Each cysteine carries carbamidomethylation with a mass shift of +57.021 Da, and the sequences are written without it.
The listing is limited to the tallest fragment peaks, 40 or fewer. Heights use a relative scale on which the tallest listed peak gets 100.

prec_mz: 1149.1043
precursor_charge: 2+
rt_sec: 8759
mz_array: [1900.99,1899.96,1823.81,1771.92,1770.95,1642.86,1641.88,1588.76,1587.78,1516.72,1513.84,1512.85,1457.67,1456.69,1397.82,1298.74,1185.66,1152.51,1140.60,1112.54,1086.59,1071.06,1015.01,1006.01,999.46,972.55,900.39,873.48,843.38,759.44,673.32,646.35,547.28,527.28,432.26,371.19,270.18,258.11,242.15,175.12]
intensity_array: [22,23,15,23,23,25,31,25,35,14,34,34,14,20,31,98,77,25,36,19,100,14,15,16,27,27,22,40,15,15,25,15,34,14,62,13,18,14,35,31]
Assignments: 175.12 y1 | 242.15 internal LQ | 258.11 internal QE | 270.18 b3 | 371.19 internal LQE | 432.26 y3 | 527.28 b5 | 547.28 y4 | 646.35 y5 | 759.44 y6 | 873.48 y7 | 900.39 b8 | 972.55 y8 | 999.46 b9 | 1006.01 y17-NH3^2+ | 1071.06 y18^2+ | 1086.59 y9 | 1112.54 b10 | 1140.60 prec-NH3^2+ | 1185.66 y10 | 1298.74 y11 | 1397.82 y12 | 1512.85 y13 | 1641.88 y14 | 1899.96 y16
What it could be: {"GVLQEEEDVLVNVNLVDKER": "99%"}
Mods: none
Explained intensity: 72%
Bond coverage: 17 of 19
From protein: U4/U6.U5 tri-snRNP-associated protein 1 (SART1, O43290)
Residues: 280-299
Order not fixed by the main ion series: G1-V2, K18-E19

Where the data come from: Sample organism: Homo sapiens. Experimental condition: strain: LoVo. The digesting enzyme was trypsin. Dissociation method: HCD.